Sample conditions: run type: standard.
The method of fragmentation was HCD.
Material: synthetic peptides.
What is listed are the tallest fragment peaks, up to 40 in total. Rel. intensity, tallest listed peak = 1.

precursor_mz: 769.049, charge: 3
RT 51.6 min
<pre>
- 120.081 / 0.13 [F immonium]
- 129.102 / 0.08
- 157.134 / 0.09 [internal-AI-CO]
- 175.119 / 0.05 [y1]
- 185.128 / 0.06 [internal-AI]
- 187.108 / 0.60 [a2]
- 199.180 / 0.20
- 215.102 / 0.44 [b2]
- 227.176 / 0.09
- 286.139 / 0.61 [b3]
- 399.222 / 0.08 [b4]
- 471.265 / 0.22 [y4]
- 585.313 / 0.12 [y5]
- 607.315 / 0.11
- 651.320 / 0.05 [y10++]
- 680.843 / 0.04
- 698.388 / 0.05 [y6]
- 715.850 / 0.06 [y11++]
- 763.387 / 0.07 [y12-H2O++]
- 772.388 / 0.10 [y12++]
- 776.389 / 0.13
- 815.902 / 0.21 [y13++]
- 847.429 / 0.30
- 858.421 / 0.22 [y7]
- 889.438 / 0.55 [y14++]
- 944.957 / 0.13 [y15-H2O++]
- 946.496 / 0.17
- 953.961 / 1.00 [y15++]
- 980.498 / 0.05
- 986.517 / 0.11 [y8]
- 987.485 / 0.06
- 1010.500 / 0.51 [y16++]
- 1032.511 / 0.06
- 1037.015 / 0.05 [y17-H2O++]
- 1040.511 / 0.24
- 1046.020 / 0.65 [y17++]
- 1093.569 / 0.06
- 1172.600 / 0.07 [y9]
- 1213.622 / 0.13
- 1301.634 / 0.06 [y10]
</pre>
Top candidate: DVAIEFSLEEWKC(+57.02)LNPAQR
Confidence: almost certain
Modifications: carbamidomethylation on C13; Formula: C102H157N27O32S; Explained intensity: 79%; Bonds covered: 15 of 18